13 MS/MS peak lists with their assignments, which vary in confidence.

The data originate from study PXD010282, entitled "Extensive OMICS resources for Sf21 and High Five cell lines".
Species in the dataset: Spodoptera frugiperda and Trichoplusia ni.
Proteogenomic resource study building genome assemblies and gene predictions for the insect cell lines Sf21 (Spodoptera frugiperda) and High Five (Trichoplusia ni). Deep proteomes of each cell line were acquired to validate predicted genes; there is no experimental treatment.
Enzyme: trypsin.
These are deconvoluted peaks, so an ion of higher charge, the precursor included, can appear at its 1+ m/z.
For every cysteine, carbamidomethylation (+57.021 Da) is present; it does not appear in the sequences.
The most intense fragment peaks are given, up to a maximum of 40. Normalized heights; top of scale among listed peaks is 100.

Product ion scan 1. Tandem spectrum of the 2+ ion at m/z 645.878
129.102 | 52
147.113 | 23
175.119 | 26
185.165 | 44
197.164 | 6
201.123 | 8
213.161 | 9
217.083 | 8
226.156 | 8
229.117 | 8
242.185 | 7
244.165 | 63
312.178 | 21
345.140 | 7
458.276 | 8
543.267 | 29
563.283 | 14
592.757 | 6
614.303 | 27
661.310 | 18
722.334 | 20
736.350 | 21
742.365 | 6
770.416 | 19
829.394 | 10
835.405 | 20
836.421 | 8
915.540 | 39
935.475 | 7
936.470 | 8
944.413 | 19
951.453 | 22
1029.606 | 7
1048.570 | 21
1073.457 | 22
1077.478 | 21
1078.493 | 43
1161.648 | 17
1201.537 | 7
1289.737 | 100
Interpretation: unassigned

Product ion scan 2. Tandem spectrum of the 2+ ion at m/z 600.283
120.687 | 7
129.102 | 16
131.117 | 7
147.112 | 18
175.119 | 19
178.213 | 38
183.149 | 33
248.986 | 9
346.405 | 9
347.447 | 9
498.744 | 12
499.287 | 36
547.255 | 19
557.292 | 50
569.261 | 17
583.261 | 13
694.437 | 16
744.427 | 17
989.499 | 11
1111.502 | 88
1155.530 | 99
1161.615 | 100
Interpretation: none found

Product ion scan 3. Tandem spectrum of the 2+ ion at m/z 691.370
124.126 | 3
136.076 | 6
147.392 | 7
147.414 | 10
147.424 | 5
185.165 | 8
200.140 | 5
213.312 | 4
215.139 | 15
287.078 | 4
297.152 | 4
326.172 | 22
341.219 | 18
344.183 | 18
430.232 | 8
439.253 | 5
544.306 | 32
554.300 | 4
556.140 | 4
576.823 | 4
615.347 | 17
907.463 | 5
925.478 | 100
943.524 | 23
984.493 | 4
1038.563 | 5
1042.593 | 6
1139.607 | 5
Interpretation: ELTLPQTDLSHK
Assignment confidence: highly likely
Modifications: none
Peak annotations:
925.478,y8
1038.563,y9
1139.607,y10
344.183,b3
907.463,y8-H2O
326.172,b3-H2O
439.253,b4-H2O
215.139,a2

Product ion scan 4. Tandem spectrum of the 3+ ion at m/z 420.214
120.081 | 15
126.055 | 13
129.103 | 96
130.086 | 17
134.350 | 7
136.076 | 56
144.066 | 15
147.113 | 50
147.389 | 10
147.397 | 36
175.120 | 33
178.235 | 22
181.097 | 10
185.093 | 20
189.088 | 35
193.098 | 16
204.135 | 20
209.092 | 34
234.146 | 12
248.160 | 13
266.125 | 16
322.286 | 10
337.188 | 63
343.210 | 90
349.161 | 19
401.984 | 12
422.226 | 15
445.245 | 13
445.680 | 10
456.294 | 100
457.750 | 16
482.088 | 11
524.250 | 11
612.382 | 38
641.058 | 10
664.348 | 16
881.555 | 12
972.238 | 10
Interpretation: none found

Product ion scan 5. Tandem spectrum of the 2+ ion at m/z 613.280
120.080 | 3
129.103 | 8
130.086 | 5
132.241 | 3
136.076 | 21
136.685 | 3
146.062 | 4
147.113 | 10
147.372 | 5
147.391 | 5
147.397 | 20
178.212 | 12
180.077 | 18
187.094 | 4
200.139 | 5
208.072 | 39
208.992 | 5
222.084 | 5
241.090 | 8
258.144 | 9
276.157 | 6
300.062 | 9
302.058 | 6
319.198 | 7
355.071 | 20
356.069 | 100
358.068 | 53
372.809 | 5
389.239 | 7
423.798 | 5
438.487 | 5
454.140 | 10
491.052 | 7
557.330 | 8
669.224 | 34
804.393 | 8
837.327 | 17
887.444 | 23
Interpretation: no peptide assigned

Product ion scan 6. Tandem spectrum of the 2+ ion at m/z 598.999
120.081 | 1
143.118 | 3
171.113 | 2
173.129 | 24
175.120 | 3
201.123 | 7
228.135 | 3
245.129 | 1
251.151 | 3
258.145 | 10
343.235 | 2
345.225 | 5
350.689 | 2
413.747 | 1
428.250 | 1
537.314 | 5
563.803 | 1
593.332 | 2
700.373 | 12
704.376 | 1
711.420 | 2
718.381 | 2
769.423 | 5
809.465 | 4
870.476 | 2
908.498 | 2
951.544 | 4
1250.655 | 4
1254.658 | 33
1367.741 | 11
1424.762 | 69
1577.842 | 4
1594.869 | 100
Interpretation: no reliable match

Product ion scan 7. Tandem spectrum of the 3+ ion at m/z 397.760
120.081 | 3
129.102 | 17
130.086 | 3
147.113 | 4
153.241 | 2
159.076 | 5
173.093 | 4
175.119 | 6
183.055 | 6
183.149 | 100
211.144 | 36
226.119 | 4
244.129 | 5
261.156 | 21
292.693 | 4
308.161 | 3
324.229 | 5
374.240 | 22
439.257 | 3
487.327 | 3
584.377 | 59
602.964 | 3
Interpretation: no peptide assigned

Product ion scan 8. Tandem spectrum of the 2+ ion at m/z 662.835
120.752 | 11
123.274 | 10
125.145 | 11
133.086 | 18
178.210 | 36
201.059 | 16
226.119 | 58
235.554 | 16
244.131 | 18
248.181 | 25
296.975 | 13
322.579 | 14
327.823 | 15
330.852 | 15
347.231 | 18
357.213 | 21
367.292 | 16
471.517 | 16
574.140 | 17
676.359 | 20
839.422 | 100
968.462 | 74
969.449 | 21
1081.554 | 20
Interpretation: unassigned

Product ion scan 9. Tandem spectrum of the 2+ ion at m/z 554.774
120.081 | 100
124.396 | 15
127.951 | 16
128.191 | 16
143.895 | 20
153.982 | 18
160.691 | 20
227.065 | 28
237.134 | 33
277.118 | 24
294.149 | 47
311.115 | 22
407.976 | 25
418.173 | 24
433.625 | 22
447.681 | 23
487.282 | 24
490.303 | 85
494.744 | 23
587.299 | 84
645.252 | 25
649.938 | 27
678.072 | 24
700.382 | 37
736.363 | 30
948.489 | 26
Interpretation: unidentified

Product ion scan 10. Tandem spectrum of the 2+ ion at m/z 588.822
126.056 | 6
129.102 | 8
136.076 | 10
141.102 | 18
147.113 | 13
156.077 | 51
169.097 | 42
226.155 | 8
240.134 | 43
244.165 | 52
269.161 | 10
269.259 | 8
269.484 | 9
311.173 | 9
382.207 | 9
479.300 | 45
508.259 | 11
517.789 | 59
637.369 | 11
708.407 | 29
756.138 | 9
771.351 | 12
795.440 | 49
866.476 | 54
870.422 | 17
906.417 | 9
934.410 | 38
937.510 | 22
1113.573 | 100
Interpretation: no reliable match

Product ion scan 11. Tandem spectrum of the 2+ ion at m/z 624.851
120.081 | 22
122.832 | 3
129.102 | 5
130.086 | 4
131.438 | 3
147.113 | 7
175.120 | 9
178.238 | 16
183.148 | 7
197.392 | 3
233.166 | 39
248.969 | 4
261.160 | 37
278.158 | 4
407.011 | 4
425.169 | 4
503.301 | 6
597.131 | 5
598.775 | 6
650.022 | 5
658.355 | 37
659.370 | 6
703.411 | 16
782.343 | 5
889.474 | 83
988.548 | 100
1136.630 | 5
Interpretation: IFVGESLQSLR
Assignment confidence: highly likely
Modifications: none
Peak annotations:
175.120,y1
503.301,y4
703.411,y6
889.474,y8
988.548,y9
261.160,b2
233.166,a2
120.081,imm. F

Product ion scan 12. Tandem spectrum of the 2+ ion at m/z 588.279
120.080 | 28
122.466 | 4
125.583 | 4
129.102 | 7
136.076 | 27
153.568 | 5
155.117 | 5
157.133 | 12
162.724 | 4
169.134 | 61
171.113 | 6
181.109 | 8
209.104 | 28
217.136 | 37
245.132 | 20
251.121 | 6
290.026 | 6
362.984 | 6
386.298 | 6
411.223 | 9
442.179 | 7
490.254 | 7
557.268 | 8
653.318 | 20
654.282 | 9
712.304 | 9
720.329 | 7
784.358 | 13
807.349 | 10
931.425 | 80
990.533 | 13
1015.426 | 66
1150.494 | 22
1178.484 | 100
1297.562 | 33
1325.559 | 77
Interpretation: LMFMYVEDK
Assignment confidence: highly likely
Modifications: none
Peak annotations:
490.254,y4
653.318,y5
784.358,y6
931.425,y7
245.132,b2
129.102,y1-H2O
217.136,a2
442.179,int FMY
120.080,imm. F
136.076,imm. Y

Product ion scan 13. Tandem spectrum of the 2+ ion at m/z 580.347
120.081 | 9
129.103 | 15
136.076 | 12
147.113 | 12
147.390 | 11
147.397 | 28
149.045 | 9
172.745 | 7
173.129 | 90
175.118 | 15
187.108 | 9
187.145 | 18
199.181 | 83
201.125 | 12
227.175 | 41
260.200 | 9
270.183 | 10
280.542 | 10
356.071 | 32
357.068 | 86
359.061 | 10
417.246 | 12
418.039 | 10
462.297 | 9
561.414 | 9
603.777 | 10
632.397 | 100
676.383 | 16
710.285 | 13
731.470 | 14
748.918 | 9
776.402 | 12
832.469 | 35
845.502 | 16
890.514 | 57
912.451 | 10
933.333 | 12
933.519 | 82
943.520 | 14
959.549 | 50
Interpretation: no peptide assigned